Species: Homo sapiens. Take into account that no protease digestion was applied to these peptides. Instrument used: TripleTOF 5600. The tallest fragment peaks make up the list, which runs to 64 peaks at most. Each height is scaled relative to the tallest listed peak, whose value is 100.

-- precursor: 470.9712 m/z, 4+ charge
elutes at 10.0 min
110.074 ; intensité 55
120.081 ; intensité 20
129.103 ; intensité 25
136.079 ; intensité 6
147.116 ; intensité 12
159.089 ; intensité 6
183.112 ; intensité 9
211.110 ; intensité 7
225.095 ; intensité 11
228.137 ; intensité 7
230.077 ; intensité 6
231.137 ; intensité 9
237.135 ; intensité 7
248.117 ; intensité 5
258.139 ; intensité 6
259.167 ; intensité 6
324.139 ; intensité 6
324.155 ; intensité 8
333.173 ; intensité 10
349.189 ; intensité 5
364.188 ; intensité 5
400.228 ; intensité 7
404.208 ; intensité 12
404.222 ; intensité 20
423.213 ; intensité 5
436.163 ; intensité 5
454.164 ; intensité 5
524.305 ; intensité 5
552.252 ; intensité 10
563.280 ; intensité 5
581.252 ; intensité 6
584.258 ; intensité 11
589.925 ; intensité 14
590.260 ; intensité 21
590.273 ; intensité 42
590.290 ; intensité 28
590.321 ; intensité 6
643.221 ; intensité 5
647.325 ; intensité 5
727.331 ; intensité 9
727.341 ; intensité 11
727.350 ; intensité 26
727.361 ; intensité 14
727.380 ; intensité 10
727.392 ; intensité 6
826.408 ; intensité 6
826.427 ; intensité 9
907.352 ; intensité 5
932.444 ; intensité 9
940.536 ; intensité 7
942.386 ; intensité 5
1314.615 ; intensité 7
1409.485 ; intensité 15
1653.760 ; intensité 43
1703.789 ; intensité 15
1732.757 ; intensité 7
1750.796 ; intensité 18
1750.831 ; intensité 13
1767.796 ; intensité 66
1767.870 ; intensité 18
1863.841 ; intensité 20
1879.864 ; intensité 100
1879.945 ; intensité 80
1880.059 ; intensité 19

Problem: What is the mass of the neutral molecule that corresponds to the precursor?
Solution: Neutral mass: 1879.856 Da; formula: (m/z − 1.00728) × 4.

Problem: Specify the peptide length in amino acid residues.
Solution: It has 16 residues.

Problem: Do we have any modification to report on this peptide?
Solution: Yes, list oxidation on M8.

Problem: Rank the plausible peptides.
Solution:
1. LNDSHNQM(+15.99)VVHWAGEK, confident

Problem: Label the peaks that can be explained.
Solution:
| m/z | ion |
|---|---|
| 1767.796 | y15 |
| 110.074 | imm(H) |
| 1653.760 | y14 |
| 590.290 | y5 |
| 727.350 | y6 |
| 129.103 | y1-H2O |
| 590.260 | y15^3+ iso1 |
| 1750.796 | y15-NH3 |
| 1703.789 | y15-CH4SO |
| 589.925 | y15^3+ |
| 404.208 | y4 |
| 147.116 | y1 |
| 333.173 | y3 |
| 826.427 | y7 |
| 1314.615 | y11 |
| 228.137 | b2 |
| 211.110 | b2-NH3 |
| 258.139 | y2-H2O |
| 159.089 | imm(W) |
| 364.188 | y6^2+ |
| 454.164 | int. NDSH |
| 423.213 | int. VHW |

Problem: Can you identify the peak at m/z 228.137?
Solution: At m/z 228.137: b2, corresponding to the first 2 residues (LN), charge 1+.